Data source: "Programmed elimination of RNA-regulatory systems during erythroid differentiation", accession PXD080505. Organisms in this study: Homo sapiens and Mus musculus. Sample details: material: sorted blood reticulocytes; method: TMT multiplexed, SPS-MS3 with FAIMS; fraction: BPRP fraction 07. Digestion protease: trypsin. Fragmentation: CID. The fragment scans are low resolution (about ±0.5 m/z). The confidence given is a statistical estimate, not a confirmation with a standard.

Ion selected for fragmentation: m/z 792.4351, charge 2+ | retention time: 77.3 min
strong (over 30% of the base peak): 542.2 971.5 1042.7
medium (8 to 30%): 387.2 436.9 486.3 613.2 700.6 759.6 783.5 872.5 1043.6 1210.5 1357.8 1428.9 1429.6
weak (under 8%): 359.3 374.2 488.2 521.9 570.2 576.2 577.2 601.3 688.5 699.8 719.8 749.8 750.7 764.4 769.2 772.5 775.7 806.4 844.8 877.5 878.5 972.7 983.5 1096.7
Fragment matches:
* 1042.7 = b8
* 971.5 = b7
* 542.2 = y5
* 1428.9 = b12
* 872.5 = b6
* 613.2 = y6
* 759.6 = b5
* 1357.8 = b11
* 783.5 = precursor-18(2+)
* 1210.5 = b10
* 1043.6 = b8+i
* 374.2 = y3
* 1096.7 = y11
* 488.2 = b2
* 359.3 = b1
* 972.7 = b7+i
* 688.5 = b4
* 601.3 = b3
* 983.5 = y10
Proposed peptides:
1) (tmt)-EELSALVAPAFAH	99%
Calculated mass: 1582.8558 Da; Precursor mass error: -0.1 ppm; Intensity explained: 76%; Bonds covered: 11 of 12; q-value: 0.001; Precursor neutral mass: 1582.856 Da